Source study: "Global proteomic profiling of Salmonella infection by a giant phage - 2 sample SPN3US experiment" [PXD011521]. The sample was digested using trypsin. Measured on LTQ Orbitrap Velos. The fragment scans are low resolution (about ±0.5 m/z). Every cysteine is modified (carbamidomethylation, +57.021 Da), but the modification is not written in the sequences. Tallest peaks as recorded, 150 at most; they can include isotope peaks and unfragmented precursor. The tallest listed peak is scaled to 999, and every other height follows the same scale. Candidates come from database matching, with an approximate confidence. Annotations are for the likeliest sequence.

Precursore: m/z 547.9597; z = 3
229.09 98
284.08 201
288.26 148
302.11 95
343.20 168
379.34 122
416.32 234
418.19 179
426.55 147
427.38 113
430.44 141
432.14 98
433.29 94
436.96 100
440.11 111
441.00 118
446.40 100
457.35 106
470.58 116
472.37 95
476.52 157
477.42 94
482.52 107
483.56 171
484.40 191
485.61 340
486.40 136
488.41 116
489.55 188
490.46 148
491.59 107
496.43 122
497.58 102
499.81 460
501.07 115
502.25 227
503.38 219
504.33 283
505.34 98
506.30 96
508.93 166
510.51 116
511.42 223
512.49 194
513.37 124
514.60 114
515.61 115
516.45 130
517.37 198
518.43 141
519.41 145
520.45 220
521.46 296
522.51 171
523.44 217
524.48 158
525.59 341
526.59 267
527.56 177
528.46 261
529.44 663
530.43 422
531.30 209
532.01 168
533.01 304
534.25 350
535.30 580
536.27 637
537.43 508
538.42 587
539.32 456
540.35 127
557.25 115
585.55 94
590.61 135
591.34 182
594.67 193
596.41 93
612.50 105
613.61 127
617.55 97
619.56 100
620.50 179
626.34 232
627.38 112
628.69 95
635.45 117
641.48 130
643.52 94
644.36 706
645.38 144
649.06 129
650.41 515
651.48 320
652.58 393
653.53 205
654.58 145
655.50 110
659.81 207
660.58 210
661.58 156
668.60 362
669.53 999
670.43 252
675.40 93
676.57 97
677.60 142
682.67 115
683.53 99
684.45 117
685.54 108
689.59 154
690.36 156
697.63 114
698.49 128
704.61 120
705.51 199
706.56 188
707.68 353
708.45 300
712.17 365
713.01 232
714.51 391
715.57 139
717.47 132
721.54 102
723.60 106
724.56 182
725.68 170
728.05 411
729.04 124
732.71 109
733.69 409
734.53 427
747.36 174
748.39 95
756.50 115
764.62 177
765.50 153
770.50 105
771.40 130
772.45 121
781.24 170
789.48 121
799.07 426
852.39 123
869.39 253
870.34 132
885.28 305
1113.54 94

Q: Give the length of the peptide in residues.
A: Residue count: 15.

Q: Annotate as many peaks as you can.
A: y2+ 288.26, b3+ 343.20, y3+ 416.32, y7++ 436.96, b4+ 440.11, b10++ 499.81, y9++ 508.93, y4+ 529.44, b6+ or y5-H2O+ 626.34, y5+ 644.36, y5+ isotope 645.38, y12++ 650.41, y13++ 714.51, b14++ 734.53, b8+ 770.50, b9+ 885.28, b11+ 1113.54

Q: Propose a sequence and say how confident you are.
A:
1. TLQPVSGSDIDLQLR - very high

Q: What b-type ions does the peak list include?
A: b3, b4, b8, b9, b10, b11 and b14.

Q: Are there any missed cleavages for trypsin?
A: Count: 0.